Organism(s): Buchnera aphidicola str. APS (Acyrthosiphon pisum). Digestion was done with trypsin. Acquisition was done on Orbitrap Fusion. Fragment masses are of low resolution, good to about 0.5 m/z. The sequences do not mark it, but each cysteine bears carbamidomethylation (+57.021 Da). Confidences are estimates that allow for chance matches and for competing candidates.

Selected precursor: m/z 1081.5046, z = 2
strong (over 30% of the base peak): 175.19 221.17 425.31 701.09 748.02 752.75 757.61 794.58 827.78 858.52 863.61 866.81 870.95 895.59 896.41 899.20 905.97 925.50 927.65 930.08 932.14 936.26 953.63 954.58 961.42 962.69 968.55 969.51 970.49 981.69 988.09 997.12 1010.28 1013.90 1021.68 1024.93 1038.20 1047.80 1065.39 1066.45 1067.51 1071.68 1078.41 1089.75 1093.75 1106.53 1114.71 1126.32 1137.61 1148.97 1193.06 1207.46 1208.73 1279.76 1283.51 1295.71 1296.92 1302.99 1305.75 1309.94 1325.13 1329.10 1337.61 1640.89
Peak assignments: 175.19 is y1, 425.31 is y3, 953.63 is y7, 1066.45 is y8, 1137.61 is y9, 1208.73 is y10, 1295.71 is y11, 1640.89 is y14, 221.17 is b2
Candidate: YGISTPTFSAAISYYDSYR [0.99]
Modifications: none; Chemical formula: C100H140N22O32; Bonds covered: 9 of 18; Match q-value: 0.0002; From protein: 6-phosphogluconate dehydrogenase, decarboxylating (gnd, P57208); Measured neutral mass: 2160.995 Da